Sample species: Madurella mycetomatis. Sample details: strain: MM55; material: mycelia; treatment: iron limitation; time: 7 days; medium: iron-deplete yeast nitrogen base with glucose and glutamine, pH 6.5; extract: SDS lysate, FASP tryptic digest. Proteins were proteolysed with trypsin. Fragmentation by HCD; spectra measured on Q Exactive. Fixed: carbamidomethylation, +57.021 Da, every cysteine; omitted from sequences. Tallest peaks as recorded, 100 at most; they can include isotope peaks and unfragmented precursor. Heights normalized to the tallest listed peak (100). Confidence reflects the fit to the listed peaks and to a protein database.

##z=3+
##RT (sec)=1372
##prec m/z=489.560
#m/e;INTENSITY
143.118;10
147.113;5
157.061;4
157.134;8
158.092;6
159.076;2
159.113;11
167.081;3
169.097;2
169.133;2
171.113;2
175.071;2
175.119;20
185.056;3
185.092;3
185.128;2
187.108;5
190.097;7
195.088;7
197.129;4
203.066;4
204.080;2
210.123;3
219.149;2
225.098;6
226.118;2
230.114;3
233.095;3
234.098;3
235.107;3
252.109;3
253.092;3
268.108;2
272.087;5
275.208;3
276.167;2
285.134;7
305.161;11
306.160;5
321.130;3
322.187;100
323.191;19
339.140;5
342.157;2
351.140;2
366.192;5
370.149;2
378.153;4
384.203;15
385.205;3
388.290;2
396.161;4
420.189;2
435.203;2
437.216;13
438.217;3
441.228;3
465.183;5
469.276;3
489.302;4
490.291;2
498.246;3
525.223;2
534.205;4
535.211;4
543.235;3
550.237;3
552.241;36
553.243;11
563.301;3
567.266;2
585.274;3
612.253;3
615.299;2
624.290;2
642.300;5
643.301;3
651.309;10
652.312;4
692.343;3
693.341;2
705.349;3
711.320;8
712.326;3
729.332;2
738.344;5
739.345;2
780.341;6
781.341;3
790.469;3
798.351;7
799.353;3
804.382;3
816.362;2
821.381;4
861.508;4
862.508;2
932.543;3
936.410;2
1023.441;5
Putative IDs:
  VFHGGSGSSVDDFR: high, 99%
Molecular formula: C63H91N19O22
Share of listed intensity explained: 65%
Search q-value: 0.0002
Cleavage: one end was not made by the enzyme
Residues whose order the peaks leave open: V1-H3
Peak labels: 157.061 int. SS-H2O | 158.092 y1-NH3 | 159.113 int. SV-CO | 169.097 int. SV-H2O | 175.071 int. SS | 175.119 y1 | 187.108 int. SV | 195.088 int. HG | 219.149 a2 | 252.109 int. HGG | 268.108 y4-NH3++ | 285.134 int. FH | 305.161 y2-NH3 | 322.187 y2 | 323.191 y2 13C | 339.140 int. HGGS | 342.157 int. FHG | 366.192 b3-H2O | 384.203 b3 | 385.205 b3 13C | 420.189 y3-NH3 | 437.216 y3 | 438.217 y3 13C | 441.228 b4 | 498.246 b5 | 552.241 y4 | 553.243 y4 13C | 567.266 b6-H2O | 585.274 b6 | 624.290 b7-H2O | 642.300 b7 | 643.301 b7 13C | 651.309 y5 | 652.312 y5 13C | 711.320 b8-H2O | 712.326 b8-H2O 13C | 729.332 b8 | 738.344 y6 | 739.345 y6 13C | 798.351 b9-H2O | 799.353 b9-H2O 13C | 816.362 b9